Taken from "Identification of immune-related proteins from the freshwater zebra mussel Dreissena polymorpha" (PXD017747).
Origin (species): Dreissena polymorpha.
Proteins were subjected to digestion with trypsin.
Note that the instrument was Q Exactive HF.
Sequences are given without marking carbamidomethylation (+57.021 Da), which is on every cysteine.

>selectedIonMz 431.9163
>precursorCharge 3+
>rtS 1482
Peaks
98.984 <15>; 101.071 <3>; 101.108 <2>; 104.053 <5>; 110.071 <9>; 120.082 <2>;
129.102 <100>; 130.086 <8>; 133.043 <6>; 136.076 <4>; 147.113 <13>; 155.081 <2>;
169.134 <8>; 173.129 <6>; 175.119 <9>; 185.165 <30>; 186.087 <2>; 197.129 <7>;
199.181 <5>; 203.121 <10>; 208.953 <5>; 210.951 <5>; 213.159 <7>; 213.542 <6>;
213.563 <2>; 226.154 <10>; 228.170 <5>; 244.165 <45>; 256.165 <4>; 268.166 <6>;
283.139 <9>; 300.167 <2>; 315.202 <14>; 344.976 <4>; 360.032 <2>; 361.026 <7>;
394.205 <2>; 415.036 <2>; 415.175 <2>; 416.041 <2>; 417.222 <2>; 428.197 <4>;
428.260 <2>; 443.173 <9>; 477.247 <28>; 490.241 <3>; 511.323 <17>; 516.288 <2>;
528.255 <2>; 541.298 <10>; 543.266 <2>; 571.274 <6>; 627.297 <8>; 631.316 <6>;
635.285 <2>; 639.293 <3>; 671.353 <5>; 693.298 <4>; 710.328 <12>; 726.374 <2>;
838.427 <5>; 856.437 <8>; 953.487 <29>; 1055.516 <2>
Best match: IVKPGQCPVAPK (confidence 99%)
PTMs: only the fixed ones; Calculated mass: 1292.7275 Da; Bonds covered: 8 of 11; Precursor neutral mass: 1292.727 Da; Termini: one end was not made by the enzyme
Peaks accounted for: 101.07 (Imm-Q), 101.11 (Imm-K), 129.10 (y1-H2O), 130.09 (y1-NH3), 133.04 (Imm-C(cam)), 147.11 (y1), 185.17 (a2), 213.16 (b2), 226.15 (y2-H2O), 244.17 (y2), 256.17 (y5++), 268.17 (internal-PVA), 283.14 (internal-PGQ), 315.20 (y3), 428.20 (internal-CPVA), 443.17 (internal-PGQC), 477.25 (y9++), 511.32 (y5), 541.30 (y10++), 639.29 (internal-PGQCPV), 671.35 (y6), 856.44 (y8), 953.49 (y9)